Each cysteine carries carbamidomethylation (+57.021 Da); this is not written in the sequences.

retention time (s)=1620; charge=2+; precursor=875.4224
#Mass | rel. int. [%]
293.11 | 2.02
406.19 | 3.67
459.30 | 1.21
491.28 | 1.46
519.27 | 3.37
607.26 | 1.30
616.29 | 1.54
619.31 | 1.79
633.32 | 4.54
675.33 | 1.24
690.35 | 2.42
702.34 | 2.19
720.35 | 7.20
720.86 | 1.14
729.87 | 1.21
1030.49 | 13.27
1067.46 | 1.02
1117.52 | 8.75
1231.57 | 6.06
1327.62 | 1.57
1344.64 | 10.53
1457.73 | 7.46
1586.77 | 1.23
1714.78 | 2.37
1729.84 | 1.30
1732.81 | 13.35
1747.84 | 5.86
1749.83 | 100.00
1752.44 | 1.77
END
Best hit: YEILNSPDQACQLAK
Chance of being right: 99%
Lower-ranked matches: none close
PTMs: only the fixed ones; Formula: C75H120N20O26S; Monoisotopic mass: 1748.8403 Da; Mass error: -5.8 ppm; Backbone bonds with an ion: 9 of 14; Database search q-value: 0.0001; Protein: 14-3-3 domain-containing protein (PDIGIT_LOCUS12876, A0A9W4UN16); Position in protein: 181-195; Species: Periconia digitata; Measured neutral mass: 1748.830 Da; Residues whose order the peaks leave open: P7-Q9, Q12-K15
Fragment assignments: 459.30 y4; 619.31 y5; 690.35 y6; 1030.49 y9; 1117.52 y10; 1231.57 y11; 616.29 y11++; 1344.64 y12; 1457.73 y13; 1586.77 y14; 293.11 b2; 406.19 b3; 519.27 b4; 633.32 b5; 720.35 b6; 1327.62 y12-NH3; 720.86 y13-NH3++; 702.34 b6-H2O; 491.28 a4; 1749.83 precursor

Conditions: The biological source of the sample is Periconia digitata. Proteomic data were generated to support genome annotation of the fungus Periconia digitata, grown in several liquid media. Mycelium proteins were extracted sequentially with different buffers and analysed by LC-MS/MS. Mycelium ground in liquid nitrogen, sequential Tris/NaCl/urea/guanidine extraction, reduction, alkylation, trypsin digestion, C18 cleanup; nanoUHPLC timsTOF Pro PASEF DDA, Aurora C18 column, 57 min gradient. The sample: strain: Y3 (CNCM I-4278); material: mycelium. The digesting enzyme was trypsin. Instrument = timsTOF Pro.